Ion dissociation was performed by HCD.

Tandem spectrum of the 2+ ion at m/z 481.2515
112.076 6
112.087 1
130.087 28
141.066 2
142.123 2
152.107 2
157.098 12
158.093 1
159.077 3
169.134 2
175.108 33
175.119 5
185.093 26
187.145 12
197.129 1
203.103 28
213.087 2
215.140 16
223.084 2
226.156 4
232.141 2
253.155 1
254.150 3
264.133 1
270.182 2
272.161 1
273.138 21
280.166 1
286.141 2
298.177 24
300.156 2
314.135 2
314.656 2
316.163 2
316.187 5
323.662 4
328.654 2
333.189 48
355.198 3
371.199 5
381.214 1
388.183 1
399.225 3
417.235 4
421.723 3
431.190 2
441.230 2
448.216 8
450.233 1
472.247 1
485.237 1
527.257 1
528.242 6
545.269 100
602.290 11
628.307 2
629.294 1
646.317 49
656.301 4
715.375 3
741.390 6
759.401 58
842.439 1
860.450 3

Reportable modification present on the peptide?
Nope.

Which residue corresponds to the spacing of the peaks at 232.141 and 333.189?
The residue matching the gap of 101.048 is threonine (T), residue mass 101.048.

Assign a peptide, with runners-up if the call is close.
TTLTPDTGR (prob. 0.99)

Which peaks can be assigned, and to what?
imm R-NH3	112.087
internal-TG-H2O	141.066
y_1-NH3	158.093
internal-TG	159.077
a_2	175.108
y_1	175.119
b_2-H2O	185.093
internal-TL-CO	187.145
internal-TL-H2O	197.129
b_2	203.103
internal-PD	213.087
internal-TL	215.140
y_2	232.141
y_5-H2O++	264.133
y_5++	273.138
b_3-H2O	298.177
internal-TPD	314.135
y_6-H2O++	314.656
y_3-NH3	316.163
b_3	316.187
y_6++	323.662
y_3	333.189
y_7-H2O++	371.199
b_4-H2O	399.225
b_4	417.235
y_8-H2O++	421.723
y_4-NH3	431.190
y_4	448.216
parent-H2O++	472.247
y_5-H2O	527.257
y_5-NH3	528.242
y_5	545.269
y_6-H2O	628.307
y_6-NH3	629.294
y_6	646.317
y_7-H2O	741.390
y_7	759.401
y_8-H2O	842.439
y_8	860.450

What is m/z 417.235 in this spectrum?
The ion at m/z 417.235 is b_4, corresponding to the first 4 residues (TTLT), charge 1+.

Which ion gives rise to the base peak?
m/z: 545.269 | Ion: y_5 | Description: the last 5 residues (PDTGR), charge 1+

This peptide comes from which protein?
Putative PIP5K1A and PSMD4-like protein (PIPSL, A2A3N6), residues 547 to 555; number of other genes with the same peptide: 1.